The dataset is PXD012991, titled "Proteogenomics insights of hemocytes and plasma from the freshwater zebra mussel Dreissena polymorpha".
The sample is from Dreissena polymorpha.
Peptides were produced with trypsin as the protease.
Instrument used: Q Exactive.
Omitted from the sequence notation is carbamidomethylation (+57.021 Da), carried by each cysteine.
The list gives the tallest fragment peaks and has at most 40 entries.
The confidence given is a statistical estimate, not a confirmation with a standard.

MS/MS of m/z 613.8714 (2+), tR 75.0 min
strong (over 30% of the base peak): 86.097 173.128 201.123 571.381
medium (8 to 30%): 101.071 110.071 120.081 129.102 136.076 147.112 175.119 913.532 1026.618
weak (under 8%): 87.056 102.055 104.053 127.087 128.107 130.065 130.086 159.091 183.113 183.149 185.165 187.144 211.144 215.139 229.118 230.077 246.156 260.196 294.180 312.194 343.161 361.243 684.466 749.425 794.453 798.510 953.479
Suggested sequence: TVLDNLPLTIK (0.65) or TVLDNLPITIK (0.30)
I/L variants: identical fragment masses.
Assigned peaks (top candidate):
86.097: L/I immonium
87.056: N immonium
129.102: y1-H2O+
130.086: y1-NH3+
147.112: y1+
173.128: a2+
183.113: b2-H2O+
183.149: int. LP-CO
187.144: int. LT-CO
201.123: b2+
211.144: int. LP
215.139: int. LT
229.118: int. LD
230.077: int. DN
260.196: y2+
294.180: int. PLT-H2O
312.194: int. PLT
343.161: int. LDN
361.243: y3+
571.381: y5+
684.466: y6+
798.510: y7+
913.532: y8+
1026.618: y9+